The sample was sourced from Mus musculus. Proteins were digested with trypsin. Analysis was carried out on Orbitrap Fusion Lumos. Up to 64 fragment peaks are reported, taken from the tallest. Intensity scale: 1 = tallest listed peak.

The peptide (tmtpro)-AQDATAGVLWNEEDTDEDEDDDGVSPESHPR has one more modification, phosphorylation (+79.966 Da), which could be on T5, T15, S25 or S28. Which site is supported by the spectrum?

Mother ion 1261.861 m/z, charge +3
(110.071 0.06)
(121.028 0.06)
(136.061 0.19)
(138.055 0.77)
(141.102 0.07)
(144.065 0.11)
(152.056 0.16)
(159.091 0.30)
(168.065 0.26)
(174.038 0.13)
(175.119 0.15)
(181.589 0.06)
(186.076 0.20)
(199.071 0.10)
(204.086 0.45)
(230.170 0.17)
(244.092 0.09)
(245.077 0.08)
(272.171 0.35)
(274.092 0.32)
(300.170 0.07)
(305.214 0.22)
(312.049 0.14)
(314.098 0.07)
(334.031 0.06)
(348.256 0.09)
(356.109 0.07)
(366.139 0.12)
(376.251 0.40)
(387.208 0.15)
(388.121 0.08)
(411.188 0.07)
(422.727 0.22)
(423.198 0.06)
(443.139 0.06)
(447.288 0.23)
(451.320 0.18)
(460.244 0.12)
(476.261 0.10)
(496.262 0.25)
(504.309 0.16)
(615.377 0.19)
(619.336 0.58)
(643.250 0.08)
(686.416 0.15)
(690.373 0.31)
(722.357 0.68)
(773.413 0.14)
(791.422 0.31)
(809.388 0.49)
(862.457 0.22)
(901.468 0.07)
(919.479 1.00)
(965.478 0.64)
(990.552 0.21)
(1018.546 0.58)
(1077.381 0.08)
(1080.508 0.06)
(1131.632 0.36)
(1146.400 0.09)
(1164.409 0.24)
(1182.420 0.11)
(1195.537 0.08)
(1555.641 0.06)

Assigned site T15: (tmtpro)-AQDATAGVLWNEEDT(ph)DEDEDDDGVSPESHPR. It is T15, and not T5, that fits b7 at 919.479, b8 at 1018.546 and b9 at 1131.632. The modification must be on T15, not on S25, to fit y7 at 809.388, y9 at 965.478 and y11 at 1195.537. Agreement with y6 at 722.357, y7 at 809.388 and y9 at 965.478 is found for T15 but not for S28.

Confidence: 99%
Ion assignments: 110.07 [immonium H], 159.09 [immonium W], 175.12 [y1], 244.09 [internal QD], 245.08 [internal ED], 272.17 [y2], 300.17 [internal LW], 305.21 [tag ion], 348.26 [a1], 376.25 [b1], 496.26 [y4], 504.31 [b2], 619.34 [b3], 690.37 [b4], 722.36 [y6], 773.41 [b5-H2O], 791.42 [b5], 809.39 [y7], 862.46 [b6], 901.47 [b7-H2O], 919.48 [b7], 965.48 [y9], 990.55 [a8], 1018.55 [b8], 1080.51 [y10], 1131.63 [b9], 1195.54 [y11]